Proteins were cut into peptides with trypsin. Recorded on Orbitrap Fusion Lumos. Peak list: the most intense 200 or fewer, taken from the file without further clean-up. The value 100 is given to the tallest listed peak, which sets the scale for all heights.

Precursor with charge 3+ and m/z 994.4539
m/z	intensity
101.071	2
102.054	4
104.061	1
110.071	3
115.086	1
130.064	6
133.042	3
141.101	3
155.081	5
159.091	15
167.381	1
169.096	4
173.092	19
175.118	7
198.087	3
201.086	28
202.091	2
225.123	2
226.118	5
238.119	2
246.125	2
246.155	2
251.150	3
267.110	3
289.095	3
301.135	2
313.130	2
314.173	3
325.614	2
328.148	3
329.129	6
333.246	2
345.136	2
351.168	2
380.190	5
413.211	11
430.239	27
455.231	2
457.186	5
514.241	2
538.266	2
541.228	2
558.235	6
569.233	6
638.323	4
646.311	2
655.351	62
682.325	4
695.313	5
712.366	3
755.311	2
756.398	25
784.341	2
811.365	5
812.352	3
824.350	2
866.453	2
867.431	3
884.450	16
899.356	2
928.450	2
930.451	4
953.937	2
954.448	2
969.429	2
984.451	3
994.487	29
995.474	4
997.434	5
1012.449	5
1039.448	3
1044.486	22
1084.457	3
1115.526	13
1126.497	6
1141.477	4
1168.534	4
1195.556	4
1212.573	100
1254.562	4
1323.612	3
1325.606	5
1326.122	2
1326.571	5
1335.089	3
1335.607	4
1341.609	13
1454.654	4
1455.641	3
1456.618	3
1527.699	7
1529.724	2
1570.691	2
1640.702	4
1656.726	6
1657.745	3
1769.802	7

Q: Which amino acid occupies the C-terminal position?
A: Residue: arginine (R).

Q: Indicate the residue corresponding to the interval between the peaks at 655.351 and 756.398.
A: For a gap of 101.047, the match is threonine (T), with residue mass 101.048.

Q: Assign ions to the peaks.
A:
  101.071 imm(Q)
  102.054 imm(E)
  110.071 imm(H)
  133.042 imm(C(cam))
  141.101 internal PA-CO
  159.091 imm(W)
  169.096 internal PA
  173.092 a2
  175.118 y1
  201.086 b2
  202.091 b2 isotope
  226.118 internal PQ
  246.155 y2
  251.150 internal HL
  267.110 internal EH
  289.095 internal C(+57.02)Q
  314.173 b3
  329.129 internal PAC(+57.02)
  345.136 internal SQE
  380.190 internal EHL
  413.211 y4-NH3
  430.239 y4
  457.186 internal PAC(+57.02)Q
  514.241 y9-NH3(2+)
  558.235 internal PAC(+57.02)QT
  638.323 y6-NH3
  655.351 y6
  756.398 y7
  812.352 b14-NH3(2+)
  866.453 y8-H2O
  867.431 y8-NH3
  884.450 y8
  953.937 y16(2+)
  969.429 b17(2+)
  1044.486 y9
  1115.526 y10
  1195.556 y11-NH3
  1212.573 y11
  1323.612 y12-H2O
  1325.606 b12
  1341.609 y12
  1454.654 b13
  1527.699 y13
  1640.702 b14
  1656.726 y14

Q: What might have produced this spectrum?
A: AELGSWSSQEHLEWEPAC(+57.02)QTPQPSAR, probability 99%

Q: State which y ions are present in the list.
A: y1, y2, y4, y6, y7, y8, y9, y10, y11, y12, y13, y14 and y16.

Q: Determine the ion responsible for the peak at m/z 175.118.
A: m/z 175.118, ion y1, the last residue (R), charge 1+.

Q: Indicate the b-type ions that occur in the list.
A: b2, b3, b12, b13, b14 and b17.